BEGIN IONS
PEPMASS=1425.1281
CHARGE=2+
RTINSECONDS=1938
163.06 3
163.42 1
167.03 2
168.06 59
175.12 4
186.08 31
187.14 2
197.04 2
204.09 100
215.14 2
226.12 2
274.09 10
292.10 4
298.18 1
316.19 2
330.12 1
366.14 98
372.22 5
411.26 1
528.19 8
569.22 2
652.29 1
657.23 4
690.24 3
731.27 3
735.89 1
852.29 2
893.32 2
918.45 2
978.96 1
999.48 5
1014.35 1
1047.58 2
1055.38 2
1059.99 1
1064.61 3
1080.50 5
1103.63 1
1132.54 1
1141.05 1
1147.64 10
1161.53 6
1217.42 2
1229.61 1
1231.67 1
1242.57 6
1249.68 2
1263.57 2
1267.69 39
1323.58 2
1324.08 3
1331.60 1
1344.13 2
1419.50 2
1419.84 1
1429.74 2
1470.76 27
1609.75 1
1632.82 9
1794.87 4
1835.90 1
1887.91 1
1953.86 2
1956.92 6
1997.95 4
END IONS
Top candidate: TLTLFNVTR carrying about 1785 Da of N-glycan of unsettled composition (highly likely)
Observed mass: 2848.242 Da
Labelled peaks: 175.12: y1 | 215.14: b2 | 316.19: b3 | 298.18: b3-H2O | 411.26: b4-H2O | 187.14: a2 | 168.06: ox HexNAc-2H2O | 186.08: ox HexNAc-H2O | 204.09: ox HexNAc | 366.14: ox HexHexNAc | 528.19: ox Hex2HexNAc | 735.89: Y2++ | 978.96: Y5++ | 1064.61: Y0 | 1267.69: Y1 | 1470.76: Y2 | 1632.82: Y3 | 1794.87: Y4 | 1956.92: Y5

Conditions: The digestion used trypsin. How were the ions fragmented? By HCD.